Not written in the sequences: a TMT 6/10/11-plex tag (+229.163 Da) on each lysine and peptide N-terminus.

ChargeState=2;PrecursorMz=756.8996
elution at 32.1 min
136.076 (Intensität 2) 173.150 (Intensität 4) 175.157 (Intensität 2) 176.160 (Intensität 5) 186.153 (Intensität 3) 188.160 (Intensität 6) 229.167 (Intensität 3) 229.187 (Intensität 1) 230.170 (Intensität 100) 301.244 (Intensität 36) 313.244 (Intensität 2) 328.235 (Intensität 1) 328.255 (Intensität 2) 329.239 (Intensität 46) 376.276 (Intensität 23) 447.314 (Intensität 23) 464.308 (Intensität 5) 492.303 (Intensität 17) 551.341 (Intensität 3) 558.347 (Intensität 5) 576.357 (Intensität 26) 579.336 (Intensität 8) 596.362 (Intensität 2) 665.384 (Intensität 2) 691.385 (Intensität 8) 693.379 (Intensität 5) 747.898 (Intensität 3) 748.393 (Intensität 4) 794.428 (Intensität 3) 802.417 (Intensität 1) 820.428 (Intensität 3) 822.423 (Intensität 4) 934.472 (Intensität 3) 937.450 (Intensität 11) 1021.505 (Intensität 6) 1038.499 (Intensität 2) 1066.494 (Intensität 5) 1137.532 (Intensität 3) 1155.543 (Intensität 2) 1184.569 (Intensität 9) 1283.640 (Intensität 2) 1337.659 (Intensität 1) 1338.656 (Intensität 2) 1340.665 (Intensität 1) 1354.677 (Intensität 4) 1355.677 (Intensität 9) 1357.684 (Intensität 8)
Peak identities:
- 376.28: y_1
- 447.31: y_2
- 576.36: y_3
- 691.39: y_4
- 820.43: y_5
- 934.47: y_6
- 1021.51: y_7
- 1184.57: y_8
- 329.24: b_1
- 492.30: b_2
- 579.34: b_3
- 693.38: b_4
- 822.42: b_5
- 937.45: b_6
- 1066.49: b_7
- 1137.53: b_8
- 558.35: y_3-H2O
- 802.42: y_5-H2O
- 301.24: a_1
- 464.31: a_2
- 551.34: a_3
- 665.38: a_4
- 794.43: a_5
- 1038.50: a_7
- 747.90: parent-H2O^2
- 748.39: parent-NH3^2
- 136.08: immonium Y
- 230.17: cleaved tag
Top hit: VYSNEDEAK
How sure: 0.99
Competing matches: n/a
Calculated monoisotopic mass: 1511.7873 Da; Share of listed intensity explained: 86%; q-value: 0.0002; From protein: Elongation factor 1-gamma (eEF1gamma, Q9NJH0); Position in protein: 292-300; Protein's organism: Drosophila melanogaster; Neutral mass: 1511.785 Da; Order taken from the database: none

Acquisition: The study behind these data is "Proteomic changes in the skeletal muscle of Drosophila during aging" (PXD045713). The sample originates from Drosophila melanogaster. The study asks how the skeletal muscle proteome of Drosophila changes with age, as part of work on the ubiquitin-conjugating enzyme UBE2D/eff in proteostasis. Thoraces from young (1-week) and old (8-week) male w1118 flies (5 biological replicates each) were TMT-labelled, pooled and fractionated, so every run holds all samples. Conditions of this sample: run type: fraction series; strain: w1118; material: thorax (skeletal muscle), male; mixed conditions: age 1 week and 8 weeks; fraction: 5. Cleaved with trypsin. Acquisition: HCD on Orbitrap Fusion.